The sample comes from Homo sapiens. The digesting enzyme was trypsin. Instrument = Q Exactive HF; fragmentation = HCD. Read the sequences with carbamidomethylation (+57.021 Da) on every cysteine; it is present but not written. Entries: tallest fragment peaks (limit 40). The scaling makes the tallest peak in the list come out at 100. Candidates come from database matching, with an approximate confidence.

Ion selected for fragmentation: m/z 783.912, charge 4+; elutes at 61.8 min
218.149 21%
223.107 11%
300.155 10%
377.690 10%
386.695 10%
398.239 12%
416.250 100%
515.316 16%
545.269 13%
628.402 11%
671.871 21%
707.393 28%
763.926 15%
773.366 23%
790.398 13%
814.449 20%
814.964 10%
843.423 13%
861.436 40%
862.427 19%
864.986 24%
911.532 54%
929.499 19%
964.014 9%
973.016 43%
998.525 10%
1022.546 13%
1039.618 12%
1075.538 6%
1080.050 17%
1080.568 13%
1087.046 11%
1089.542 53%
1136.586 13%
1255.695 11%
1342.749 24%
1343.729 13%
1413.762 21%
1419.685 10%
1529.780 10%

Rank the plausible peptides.
1. STKPTTSSALDVSETTLASSEKPWIVPTAK, probability 99%

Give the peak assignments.
218.149 = y2+; 300.155 = b3-NH3+; 386.695 = b8-H2O++; 398.239 = y4-H2O+; 416.250 = y4+; 515.316 = y5+; 545.269 = b11++; 628.402 = y6+; 671.871 = y12++; 707.393 = y13++; 763.926 = y14++; 773.366 = b8-NH3+; 790.398 = b8+; 814.449 = y15++; 843.423 = b9-H2O+; 861.436 = b9+; 864.986 = y16++; 911.532 = y8+; 929.499 = y17++; 964.014 = y18-H2O++; 973.016 = y18++; 1022.546 = y19++; 1039.618 = y9+; 1080.050 = y20++; 1089.542 = b11+; 1136.586 = y21++; 1255.695 = y11+; 1342.749 = y12+; 1413.762 = y13+

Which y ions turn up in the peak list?
y2, y4, y5, y6, y8, y9, y11, y12, y13, y14, y15, y16, y17, y18, y19, y20 and y21.